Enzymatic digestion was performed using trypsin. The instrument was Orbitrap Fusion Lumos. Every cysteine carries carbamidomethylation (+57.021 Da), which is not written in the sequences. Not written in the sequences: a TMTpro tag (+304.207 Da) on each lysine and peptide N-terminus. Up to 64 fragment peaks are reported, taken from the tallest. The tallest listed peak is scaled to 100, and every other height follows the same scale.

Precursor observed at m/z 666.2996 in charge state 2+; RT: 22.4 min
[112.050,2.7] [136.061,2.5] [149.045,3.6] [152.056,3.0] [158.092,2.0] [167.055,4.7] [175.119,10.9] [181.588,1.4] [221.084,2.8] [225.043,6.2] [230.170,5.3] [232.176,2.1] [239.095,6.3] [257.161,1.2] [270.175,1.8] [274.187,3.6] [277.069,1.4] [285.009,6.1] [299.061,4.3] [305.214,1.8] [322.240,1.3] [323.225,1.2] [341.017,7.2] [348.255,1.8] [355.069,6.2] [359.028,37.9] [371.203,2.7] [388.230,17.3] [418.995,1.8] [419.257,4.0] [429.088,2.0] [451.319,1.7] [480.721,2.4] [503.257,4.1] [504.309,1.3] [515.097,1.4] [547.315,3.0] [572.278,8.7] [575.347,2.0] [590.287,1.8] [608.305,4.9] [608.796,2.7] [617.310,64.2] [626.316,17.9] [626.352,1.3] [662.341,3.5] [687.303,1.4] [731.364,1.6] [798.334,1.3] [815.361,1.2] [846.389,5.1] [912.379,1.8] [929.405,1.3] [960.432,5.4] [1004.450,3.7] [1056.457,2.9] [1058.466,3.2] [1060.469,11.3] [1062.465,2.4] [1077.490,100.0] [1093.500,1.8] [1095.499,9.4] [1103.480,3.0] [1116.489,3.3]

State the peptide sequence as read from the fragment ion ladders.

Precursor m/z = 666.2996, charge = 2+, neutral mass = 1330.585 Da.

With water plus a proton (19.018) as the starting point, the y ladder from the C-terminus reads:
y1 175.119: +156.101 = R
y2 274.187: +99.068 = V
y3 388.230: +114.043 = N
y4 503.257: +115.027 = D
Whole peptide (MH+) minus the last y ion: 828.33 = residues left unassigned

The b series is read from the N-terminus and starts from a proton (1.007):
b1 419.257: +418.250 = N with the terminal +304.21
b2 547.315: +128.058 = Q
b3 662.341: +115.026 = D

Between the cleavages of b 662.341 and y 503.257, by the precursor mass: 167.00 = S(+79.97)

The match is the peptide NQDS[Phospho]DNVR. Its calculated mass is 1330.584 Da.

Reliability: confident
Assigned peaks: 158.09: y1-NH3, 175.12: y1, 257.16: y2-NH3, 274.19: y2, 305.21: cleaved tag, 371.20: y3-NH3, 388.23: y3, 419.26: b1, 503.26: y4, 547.32: b2, 572.28: y5-H3PO4, 617.31: prec-H3PO4(2+), 662.34: b3, 687.30: y6-H3PO4, 731.36: b4-H3PO4, 815.36: y7-H3PO4, 846.39: b5-H3PO4, 960.43: b6-H3PO4